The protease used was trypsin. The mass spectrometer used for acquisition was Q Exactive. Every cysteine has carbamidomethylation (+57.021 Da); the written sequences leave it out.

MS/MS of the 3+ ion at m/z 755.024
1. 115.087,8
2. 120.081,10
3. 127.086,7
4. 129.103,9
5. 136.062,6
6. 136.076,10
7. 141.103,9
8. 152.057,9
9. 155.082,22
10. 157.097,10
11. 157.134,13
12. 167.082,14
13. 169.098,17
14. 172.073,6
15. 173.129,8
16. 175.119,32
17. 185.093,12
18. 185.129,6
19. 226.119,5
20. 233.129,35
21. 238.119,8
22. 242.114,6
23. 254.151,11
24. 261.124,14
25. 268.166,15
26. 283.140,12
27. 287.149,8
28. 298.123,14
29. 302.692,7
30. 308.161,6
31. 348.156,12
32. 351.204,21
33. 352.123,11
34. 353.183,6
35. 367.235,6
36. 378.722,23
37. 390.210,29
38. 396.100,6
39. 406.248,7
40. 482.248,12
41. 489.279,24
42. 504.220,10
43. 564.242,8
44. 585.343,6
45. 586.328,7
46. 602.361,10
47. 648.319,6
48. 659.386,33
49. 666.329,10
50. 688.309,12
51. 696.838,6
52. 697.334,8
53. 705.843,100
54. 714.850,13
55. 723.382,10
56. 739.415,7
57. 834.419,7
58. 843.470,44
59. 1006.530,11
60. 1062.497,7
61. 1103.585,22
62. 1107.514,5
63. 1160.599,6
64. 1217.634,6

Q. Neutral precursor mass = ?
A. A neutral mass of 2262.050 Da follows from (m/z − 1.00728) × 3.

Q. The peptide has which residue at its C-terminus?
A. R, arginine.

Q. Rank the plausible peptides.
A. AIS(ph)PMPSPANGGPYSPGLVSQR [90%]; else AISPMPS(ph)PANGGPYSPGLVSQR [10%]
The peaks do not settle the modification site.

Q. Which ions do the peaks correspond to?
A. 127.086 internal GP-CO, 136.076 imm Y, 141.103 internal PA-CO, 155.082 internal GP, 157.097 internal PS-CO, 157.134 a2, 167.082 internal PS-H2O, 169.098 internal PA, 172.073 internal NG, 175.119 y1, 185.093 internal PS, 185.129 b2, 233.129 internal PY-CO, 242.114 internal SPG, 254.151 b3-H3PO4, 261.124 internal PY, 268.166 internal PGL, 283.140 internal PAN, 348.156 internal PYS, 351.204 b4-H3PO4, 352.123 b3, 353.183 internal PSPA, 367.235 internal PGLV, 378.722 y7^2, 390.210 y3, 396.100 internal S(ph)PM, 482.248 b5-H3PO4, 489.279 y4, 585.343 y5-NH3, 602.361 y5, 659.386 y6, 666.329 y13^2, 739.415 y7-NH3, 834.419 b9-H3PO4, 843.470 y8, 1006.530 y9, 1062.497 b12-H3PO4, 1103.585 y10, 1160.599 y11, 1217.634 y12

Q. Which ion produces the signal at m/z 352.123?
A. The annotation at m/z 352.123 is b3, which stands for the first 3 residues (AIS), charge 1+.